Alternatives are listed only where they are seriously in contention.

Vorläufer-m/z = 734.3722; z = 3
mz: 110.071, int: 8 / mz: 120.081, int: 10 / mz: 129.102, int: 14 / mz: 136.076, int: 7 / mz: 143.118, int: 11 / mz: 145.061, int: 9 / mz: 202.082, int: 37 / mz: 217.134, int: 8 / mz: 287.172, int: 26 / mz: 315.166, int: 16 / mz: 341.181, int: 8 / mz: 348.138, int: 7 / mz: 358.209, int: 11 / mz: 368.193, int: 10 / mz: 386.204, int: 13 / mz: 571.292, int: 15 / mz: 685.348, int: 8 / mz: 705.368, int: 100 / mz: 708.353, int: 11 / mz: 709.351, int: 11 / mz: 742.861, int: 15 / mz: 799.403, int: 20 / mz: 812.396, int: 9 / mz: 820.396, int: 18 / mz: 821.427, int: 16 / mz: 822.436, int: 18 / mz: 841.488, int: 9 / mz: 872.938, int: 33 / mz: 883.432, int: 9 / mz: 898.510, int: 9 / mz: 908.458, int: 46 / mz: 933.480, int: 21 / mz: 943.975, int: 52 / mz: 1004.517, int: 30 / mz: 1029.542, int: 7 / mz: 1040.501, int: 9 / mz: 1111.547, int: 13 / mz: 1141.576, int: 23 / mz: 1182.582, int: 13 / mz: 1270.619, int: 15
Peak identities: 705.37 is y6, 820.40 is y7, 933.48 is y8, 1004.52 is y9, 1141.58 is y10, 571.29 is y10 2+, 1270.62 is y11, 685.35 is y12 2+, 742.86 is y13 2+, 799.40 is y14 2+, 872.94 is y15 2+, 908.46 is y16 2+, 943.98 is y17 2+, 145.06 is b2, 202.08 is b3, 315.17 is b4, 386.20 is b5, 368.19 is b5-H2O, 287.17 is a4, 358.21 is a5, 110.07 is imm H, 120.08 is imm F, 136.08 is imm Y
Assignment: SGGLAAFIDVEHALDPQYAAR
Est. probability: 99%
Other possibilities: -
Chemical formula: C98H149N27O31; Calculated monoisotopic mass: 2200.0913 Da; Cleavages seen: 14 of 20; From protein: Protein RecA (recA, B2UPW5); Protein positions: 98-118; Species: Akkermansia muciniphila; Measured neutral mass: 2200.095 Da

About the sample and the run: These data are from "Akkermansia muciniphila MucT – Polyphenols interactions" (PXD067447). The biological material was derived from Akkermansia muciniphila ATCC BAA-835. The sample: strain: MucT (ATCC BAA-835); material: cells; medium: basal medium; treatment: vehicle control; time: 21 h. Proteins were proteolysed with trypsin. Instrument and fragmentation method: Orbitrap Exploris 480, HCD.